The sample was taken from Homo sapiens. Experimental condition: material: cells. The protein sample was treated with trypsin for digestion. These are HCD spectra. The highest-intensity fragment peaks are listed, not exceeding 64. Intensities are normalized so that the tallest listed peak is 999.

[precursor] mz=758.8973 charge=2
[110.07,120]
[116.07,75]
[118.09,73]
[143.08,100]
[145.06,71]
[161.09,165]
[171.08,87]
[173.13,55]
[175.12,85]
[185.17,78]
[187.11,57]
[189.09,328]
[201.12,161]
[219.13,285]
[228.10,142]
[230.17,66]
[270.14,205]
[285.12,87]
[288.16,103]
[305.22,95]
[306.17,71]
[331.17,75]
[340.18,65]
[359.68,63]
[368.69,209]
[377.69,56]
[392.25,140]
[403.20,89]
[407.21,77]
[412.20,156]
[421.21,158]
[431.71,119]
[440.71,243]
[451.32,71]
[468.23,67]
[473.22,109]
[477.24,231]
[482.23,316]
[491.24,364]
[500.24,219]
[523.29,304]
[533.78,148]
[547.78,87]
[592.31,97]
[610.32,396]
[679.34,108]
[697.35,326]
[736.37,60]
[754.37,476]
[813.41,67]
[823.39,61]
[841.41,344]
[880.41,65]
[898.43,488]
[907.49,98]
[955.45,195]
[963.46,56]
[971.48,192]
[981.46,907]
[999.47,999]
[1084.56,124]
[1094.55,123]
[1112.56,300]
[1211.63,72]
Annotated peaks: y_1 (118.09), SG internal (145.06), ST-CO internal (161.09), ST-H2O internal (171.08), VS internal (187.11), ST internal (189.09), y_2-H2O (201.12), y_2 (219.13), y_3-H2O (288.16), whole tag (305.22), y_3 (306.17), b_1 (392.25), b_2 (523.29), b_3-H2O (592.31), b_3 (610.32), b_4-H2O (679.34), b_4 (697.35), b_5-H2O (736.37), b_5 (754.37), a_6 (813.41), b_6-H2O (823.39), b_6 (841.41), b_7-H2O (880.41), b_7 (898.43), a_8 (971.48), b_8-H2O (981.46), b_8 (999.47), a_9 (1084.56), b_9-H2O (1094.55), b_9 (1112.56), b_10 (1211.63)
Top candidate: [TMTpro]-SMSSGSGTLVSTV
Probability: 0.99
Mods: a TMTpro tag on the N-terminus | Elemental formula: C56[13C]7H110N14[15N]2O24S | Calculated monoisotopic mass: 1515.7775 Da | Precursor mass error: +1.7 ppm | Measured neutral mass: 1515.780 Da